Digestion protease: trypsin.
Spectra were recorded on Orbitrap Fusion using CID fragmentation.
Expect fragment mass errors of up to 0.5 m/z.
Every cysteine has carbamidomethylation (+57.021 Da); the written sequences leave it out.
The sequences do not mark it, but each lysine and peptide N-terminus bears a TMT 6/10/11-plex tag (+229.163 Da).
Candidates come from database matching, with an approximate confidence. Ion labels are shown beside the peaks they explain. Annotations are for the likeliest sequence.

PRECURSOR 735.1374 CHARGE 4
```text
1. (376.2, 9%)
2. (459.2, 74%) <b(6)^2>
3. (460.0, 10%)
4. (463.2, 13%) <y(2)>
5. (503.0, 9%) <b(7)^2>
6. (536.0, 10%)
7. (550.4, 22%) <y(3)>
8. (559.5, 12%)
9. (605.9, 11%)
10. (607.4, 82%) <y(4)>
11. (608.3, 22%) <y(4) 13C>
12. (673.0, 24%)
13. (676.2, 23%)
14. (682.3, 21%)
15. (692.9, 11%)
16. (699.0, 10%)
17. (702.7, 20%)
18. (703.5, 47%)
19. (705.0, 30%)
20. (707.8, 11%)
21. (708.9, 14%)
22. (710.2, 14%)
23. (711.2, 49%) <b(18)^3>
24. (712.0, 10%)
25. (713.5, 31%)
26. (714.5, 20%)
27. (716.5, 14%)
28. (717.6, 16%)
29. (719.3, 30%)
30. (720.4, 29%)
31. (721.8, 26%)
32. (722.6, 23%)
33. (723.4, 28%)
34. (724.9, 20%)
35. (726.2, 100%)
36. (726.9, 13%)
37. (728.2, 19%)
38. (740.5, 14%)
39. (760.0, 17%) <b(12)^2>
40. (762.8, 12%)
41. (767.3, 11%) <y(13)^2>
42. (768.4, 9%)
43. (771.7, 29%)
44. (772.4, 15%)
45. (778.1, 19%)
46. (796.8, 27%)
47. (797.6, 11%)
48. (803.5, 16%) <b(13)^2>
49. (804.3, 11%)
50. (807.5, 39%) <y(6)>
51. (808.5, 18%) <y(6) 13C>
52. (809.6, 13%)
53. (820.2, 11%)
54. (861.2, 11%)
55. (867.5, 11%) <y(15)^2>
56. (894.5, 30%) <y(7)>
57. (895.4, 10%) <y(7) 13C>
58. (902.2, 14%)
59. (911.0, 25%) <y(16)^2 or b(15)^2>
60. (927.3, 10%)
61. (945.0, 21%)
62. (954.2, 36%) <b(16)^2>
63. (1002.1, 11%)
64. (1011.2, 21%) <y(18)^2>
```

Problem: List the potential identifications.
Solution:
1. RQNSSDSISSLNSITSHSSIGSSK - 99%